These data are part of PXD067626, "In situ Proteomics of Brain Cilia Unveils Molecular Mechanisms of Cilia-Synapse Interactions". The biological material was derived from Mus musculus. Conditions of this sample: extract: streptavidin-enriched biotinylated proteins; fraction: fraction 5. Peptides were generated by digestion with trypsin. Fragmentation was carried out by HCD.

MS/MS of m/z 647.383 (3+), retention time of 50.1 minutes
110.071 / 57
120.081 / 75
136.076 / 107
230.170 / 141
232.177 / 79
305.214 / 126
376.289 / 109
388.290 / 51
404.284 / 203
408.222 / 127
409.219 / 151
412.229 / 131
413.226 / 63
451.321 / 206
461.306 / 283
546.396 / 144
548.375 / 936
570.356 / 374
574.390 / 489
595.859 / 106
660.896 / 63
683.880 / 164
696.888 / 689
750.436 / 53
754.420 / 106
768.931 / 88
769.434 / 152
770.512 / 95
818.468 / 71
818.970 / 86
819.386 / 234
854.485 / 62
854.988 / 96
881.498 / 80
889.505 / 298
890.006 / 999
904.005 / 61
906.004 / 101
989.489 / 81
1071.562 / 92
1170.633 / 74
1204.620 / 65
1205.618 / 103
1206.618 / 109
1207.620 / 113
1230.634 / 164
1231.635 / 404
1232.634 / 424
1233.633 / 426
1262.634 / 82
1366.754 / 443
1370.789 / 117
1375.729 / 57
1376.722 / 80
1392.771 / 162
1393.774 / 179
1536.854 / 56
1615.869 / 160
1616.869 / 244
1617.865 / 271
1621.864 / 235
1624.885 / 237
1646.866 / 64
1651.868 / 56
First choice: [TMTpro]-VGIPVVAVESDPK[TMTpro] with a sodium ion in place of a proton (+21.982 Da); the site is not settled - 90%
Protein match: Peroxisomal bifunctional enzyme (Ehhadh, Q9DBM2) | Protein positions: 317-329 | Protein's organism: Mus musculus
Fragment assignments: 305.21 -> tag ion, 376.29 -> a1, 404.28 -> b1, 451.32 -> y1, 461.31 -> b2, 546.40 -> a3, 548.38 -> y2, 574.39 -> b3, 683.88 -> y10(2+), 750.44 -> y4, 768.93 -> y12(2+), 769.43 -> y12(2+) M+1, 770.51 -> b5, 1071.56 -> y7, 1170.63 -> y8, 1366.75 -> y10, 1392.77 -> b11, 1393.77 -> b11 M+1, 1536.85 -> y12